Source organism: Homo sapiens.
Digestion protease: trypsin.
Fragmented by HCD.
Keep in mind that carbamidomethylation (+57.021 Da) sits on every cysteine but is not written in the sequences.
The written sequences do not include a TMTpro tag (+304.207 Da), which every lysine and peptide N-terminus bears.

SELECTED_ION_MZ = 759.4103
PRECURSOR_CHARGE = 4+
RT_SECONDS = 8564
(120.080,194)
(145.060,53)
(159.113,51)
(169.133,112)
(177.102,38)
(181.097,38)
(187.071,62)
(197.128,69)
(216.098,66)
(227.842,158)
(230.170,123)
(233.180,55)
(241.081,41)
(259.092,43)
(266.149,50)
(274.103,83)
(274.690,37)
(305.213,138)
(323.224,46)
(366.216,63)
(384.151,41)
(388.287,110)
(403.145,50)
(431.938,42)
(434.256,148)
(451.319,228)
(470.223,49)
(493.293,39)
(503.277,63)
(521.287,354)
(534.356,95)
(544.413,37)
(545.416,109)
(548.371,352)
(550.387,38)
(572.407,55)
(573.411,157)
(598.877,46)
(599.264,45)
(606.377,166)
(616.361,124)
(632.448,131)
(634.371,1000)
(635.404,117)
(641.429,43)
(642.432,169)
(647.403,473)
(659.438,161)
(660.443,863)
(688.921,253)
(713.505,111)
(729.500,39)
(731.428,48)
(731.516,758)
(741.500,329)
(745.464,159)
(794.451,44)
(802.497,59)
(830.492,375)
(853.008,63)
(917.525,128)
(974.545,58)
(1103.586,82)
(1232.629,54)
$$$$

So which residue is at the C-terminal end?
Lysine (K).

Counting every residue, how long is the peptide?
Peptide length = 19 residues.

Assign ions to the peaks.
451.319 -> y1+ +K | 548.371 -> y2+ +P | 274.690 -> y2++ | 635.404 -> y3+ +S | 534.356 -> y4++ +K | 598.877 -> y5++ +E | 647.403 -> y6++ +P | 431.938 -> y6+++ | 794.451 -> y8++ +LT(ph) | 434.256 -> b1+ +E | 521.287 -> b2+ +S | 634.371 -> b3+ +L | 731.428 -> b4+ +P | 830.492 -> b5+ +V | 917.525 -> b6+ +S | 974.545 -> b7+ +G | 1103.586 -> b8+ +E | 1232.629 -> b9+ +E | 688.921 -> y7-H3PO4++ | 745.464 -> y8-H3PO4++ | 853.008 -> y10-H3PO4++ | 503.277 -> b2-H2O+ | 616.361 -> b3-H2O+ | 493.293 -> a2+ | 606.377 -> a3+ | 802.497 -> a5+ | 145.060 -> internal SG | 169.133 -> internal PV-CO | 187.071 -> internal GE | 197.128 -> internal PV | 216.098 -> internal SQ | 241.081 -> internal EE-H2O | 259.092 -> internal EE | 274.103 -> internal SGE | 403.145 -> internal SGEE | 470.223 -> internal PVSGE | 599.264 -> internal PVSGEE | 305.213 -> cleaved tag

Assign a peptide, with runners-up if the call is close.
ESLPVSGEESQLT(ph)PEKSPK - firm

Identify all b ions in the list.
b1, b2, b3, b4, b5, b6, b7, b8 and b9.

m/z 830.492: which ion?
m/z 830.492 = b5+; the first 5 residues (ESLPV), charge 1+.